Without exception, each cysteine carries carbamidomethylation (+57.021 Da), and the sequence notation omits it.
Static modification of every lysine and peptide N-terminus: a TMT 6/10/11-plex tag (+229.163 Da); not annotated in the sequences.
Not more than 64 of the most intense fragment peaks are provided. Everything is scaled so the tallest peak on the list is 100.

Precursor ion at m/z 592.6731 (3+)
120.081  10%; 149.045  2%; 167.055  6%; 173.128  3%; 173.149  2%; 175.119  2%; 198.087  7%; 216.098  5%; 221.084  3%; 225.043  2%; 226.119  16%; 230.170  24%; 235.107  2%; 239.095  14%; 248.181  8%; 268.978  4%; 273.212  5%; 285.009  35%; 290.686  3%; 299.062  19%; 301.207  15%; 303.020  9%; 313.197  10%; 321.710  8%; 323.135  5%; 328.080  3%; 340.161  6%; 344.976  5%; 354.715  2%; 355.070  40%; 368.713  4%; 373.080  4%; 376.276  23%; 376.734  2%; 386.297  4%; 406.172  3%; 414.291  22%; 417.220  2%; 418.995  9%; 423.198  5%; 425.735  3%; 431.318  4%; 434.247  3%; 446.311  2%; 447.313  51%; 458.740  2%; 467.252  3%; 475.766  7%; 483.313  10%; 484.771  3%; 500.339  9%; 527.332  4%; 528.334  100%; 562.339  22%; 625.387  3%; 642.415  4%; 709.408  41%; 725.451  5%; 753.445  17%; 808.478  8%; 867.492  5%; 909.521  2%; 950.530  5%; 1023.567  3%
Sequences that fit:
* ALNPQNTVFDAK - 99%
Modified residues: only the fixed ones
Theoretical neutral mass: 1774.9983 Da
Mass error: -0.5 ppm
Explained intensity: 61%
Bonds covered: 11 of 11
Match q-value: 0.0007
Protein: Heat shock 70 kDa protein 1A (HSPA1A, P0DMV8)
Residues: 60-71
Measured neutral mass: 1774.997 Da
Annotated peaks:
  120.081 Imm-F
  198.087 internal-NT-H2O
  216.098 internal-NT
  226.119 internal-PQ
  230.170 cleaved tag
  273.212 a1
  301.207 b1
  340.161 internal-NPQ
  376.276 y1
  386.297 a2
  414.291 b2
  447.313 y2
  500.339 a3
  528.334 b3
  562.339 y3
  625.387 b4
  709.408 y4
  725.451 a5
  753.445 b5
  808.478 y5
  867.492 b6
  909.521 y6
  950.530 b7-H2O
  1023.567 y7

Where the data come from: The sample analysed here came from Homo sapiens. Conditions of this sample: material: lung tissue; clinical group: never-smoker lung adenocarcinoma without EGFR or ALK alteration; extract: tryptic peptides, high-pH reversed-phase fraction, global proteome; fraction: 6. The proteins underwent trypsin digestion. The mass spectrometer used was Q Exactive, with HCD as the fragmentation method.